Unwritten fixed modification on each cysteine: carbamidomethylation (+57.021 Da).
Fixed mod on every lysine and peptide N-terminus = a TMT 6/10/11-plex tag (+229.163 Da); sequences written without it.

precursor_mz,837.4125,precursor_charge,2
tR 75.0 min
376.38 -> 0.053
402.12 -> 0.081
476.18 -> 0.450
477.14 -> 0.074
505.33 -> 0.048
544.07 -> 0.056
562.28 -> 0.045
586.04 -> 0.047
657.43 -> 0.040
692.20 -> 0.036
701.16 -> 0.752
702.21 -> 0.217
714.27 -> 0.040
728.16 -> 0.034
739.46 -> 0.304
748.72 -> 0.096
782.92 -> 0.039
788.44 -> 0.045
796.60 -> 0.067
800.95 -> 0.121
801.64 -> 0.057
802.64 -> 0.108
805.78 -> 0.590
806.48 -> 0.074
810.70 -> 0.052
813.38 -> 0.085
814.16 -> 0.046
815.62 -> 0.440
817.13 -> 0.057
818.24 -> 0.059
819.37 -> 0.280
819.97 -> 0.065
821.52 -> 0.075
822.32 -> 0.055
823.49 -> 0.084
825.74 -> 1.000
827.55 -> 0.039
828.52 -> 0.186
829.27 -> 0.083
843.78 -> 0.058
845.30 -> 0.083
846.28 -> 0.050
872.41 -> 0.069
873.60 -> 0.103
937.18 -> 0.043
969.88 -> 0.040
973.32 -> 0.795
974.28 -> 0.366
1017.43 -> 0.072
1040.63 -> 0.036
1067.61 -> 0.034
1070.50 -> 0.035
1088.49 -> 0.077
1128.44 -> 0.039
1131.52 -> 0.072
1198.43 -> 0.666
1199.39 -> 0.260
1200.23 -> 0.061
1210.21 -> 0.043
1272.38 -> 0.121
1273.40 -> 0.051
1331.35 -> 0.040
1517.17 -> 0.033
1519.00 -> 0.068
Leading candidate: TAPSAGMQPQPSLC
Reliability: high
Also possible: none
Molecular formula: C67[13C]4H117N18[15N]O23S2; Calculated mass: 1672.8116 Da; Precursor error: -0.7 ppm; Bond coverage: 8 of 13; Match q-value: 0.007; Measured neutral mass: 1672.810 Da; Cleavage: one end was not made by the enzyme; Order not shown by the fragments: T1-A2, P3-S4, P11-C14
Peak assignments: y4 (476.18); y6 (701.16); y7 (829.27); y9 (1017.43); y10 (1088.49); y12 (1272.38); b2 (402.12); b6 (714.27); b7 (845.30); b8 (973.32); b9 (1070.50); b10 (1198.43); parent-H2O++ (828.52); y4 isotope (477.14); y6 isotope (702.21); b7 isotope (846.28); b8 isotope (974.28); b10 isotope (1199.39); y12 isotope (1273.40)

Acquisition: Species in the dataset: Homo sapiens and Mus musculus. Protease used: trypsin. Fragmentation technique: CID. Fragment masses are of low resolution, good to about 0.5 m/z.